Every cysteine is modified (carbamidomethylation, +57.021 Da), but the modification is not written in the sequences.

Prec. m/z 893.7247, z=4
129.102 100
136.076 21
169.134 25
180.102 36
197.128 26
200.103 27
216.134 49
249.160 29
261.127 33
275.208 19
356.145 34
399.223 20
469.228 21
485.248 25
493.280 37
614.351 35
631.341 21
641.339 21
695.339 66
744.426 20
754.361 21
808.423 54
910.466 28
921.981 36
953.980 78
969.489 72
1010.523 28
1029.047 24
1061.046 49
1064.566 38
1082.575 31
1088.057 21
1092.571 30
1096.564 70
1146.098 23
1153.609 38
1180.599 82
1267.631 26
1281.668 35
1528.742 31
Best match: SKPVTTPEEIAQVATISANGDKEIGNIISDAM[Oxidation]KK [90%]
Monoisotopic mass: 3570.8451 Da
Error: +6.9 ppm
Backbone bonds with an ion: 16 of 33
Species: Homo sapiens
Precursor neutral mass: 3570.870 Da
Order taken from the database: S1-K2, P3-T6, P7-E9, A18-I24, G25-I27, S29-D30, A31-M32
Marked peaks: 129.10 = y1-H2O | 169.13 = int. PV-CO | 197.13 = int. PV | 200.10 = int. AQ | 216.13 = b2 | 275.21 = y2 | 356.15 = int. PEE | 399.22 = int. PVTT | 469.23 = int. PEEI | 485.25 = b9^2 | 493.28 = y4 | 614.35 = b6 | 631.34 = y6-CH4SO | 641.34 = b12^2 | 695.34 = y6 | 744.43 = y7-CH4SO | 808.42 = y7 | 910.47 = y17^2 | 921.98 = y18-CH4SO^2 | 953.98 = y18^2 | 969.49 = b9 | 1010.52 = y19^2 | 1029.05 = y20-CH4SO^2 | 1061.05 = y20^2 | 1064.57 = b10-H2O | 1082.58 = b10 | 1088.06 = y21-NH3^2 | 1092.57 = y10 | 1096.56 = y21^2 | 1146.10 = y22^2 | 1153.61 = b11 | 1281.67 = b12

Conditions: The biological material was derived from Homo sapiens. Sample conditions: clinical group: histologically normal; time: fetal; material: testis; extract: basic reversed-phase peptide fractionation; method: basic reversed-phase fractionation, LTQ Orbitrap Elite; fraction: 25. Acquired with HCD fragmentation.